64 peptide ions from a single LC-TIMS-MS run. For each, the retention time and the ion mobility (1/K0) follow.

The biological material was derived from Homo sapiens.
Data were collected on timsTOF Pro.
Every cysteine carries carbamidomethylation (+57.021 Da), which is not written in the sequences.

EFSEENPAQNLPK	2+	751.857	46.1	1.017
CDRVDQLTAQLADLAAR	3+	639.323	74.5	0.915
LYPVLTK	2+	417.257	41.0	0.785
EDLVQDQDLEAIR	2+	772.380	57.6	1.020
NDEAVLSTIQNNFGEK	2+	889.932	65.7	1.094
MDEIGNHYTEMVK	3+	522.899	42.0	0.829
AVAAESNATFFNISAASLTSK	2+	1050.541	77.1	1.220
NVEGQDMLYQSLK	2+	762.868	55.0	1.025
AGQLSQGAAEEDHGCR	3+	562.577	18.5	0.839
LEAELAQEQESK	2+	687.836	31.5	0.957
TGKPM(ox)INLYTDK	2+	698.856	33.2	0.965
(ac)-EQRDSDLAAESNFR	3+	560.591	43.3	0.797
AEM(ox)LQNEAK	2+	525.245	14.7	0.851
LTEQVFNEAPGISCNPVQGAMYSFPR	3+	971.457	85.1	1.005
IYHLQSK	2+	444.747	14.8	0.815
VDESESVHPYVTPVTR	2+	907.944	40.9	1.099
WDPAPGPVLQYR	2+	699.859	60.1	0.964
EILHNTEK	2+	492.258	8.0	0.845
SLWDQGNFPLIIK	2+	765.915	90.8	1.029
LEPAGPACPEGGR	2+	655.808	28.0	0.912
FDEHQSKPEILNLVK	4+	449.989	51.9	0.797
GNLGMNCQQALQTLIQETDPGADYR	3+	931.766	88.6	0.986
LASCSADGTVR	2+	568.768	20.2	0.865
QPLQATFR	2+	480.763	34.6	0.821
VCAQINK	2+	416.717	14.7	0.771
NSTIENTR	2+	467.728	5.5	0.790
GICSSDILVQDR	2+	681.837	47.5	0.977
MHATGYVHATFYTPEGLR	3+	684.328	49.9	0.912
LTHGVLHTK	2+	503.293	4.9	0.862
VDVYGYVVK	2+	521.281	52.9	0.846
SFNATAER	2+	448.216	34.0	0.790
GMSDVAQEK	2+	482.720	19.2	0.823
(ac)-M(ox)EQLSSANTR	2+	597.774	29.6	0.903
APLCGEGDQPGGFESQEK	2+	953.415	38.9	1.089
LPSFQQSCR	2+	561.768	34.0	0.869
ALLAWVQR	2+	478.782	59.1	0.840
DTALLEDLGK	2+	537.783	59.6	0.855
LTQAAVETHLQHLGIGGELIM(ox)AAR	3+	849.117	67.9	1.032
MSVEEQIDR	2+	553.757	34.5	0.876
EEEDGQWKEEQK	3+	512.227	18.7	0.822
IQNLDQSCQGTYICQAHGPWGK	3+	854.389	51.5	0.968
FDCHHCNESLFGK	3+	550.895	31.6	0.815
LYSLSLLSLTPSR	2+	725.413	84.6	1.010
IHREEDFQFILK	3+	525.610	50.4	0.806
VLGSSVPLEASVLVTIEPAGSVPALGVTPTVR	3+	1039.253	103.3	1.094
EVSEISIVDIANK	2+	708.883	64.6	0.990
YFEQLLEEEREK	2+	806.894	54.8	1.079
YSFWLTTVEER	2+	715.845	74.2	1.010
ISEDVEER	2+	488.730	22.0	0.821
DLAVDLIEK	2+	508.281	62.3	0.866
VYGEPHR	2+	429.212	10.6	0.771
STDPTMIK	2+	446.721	25.2	0.785
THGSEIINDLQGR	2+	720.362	38.3	0.981
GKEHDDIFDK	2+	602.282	18.0	0.897
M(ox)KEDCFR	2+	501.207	4.7	0.822
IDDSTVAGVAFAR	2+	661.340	55.2	0.961
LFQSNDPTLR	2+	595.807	41.0	0.897
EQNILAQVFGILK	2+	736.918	105.3	1.012
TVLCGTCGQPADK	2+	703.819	26.5	0.974
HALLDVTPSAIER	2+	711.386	52.5	0.996
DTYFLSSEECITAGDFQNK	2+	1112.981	73.3	1.231
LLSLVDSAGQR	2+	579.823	48.8	0.890
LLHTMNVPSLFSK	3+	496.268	63.8	0.824
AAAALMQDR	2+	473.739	25.3	0.815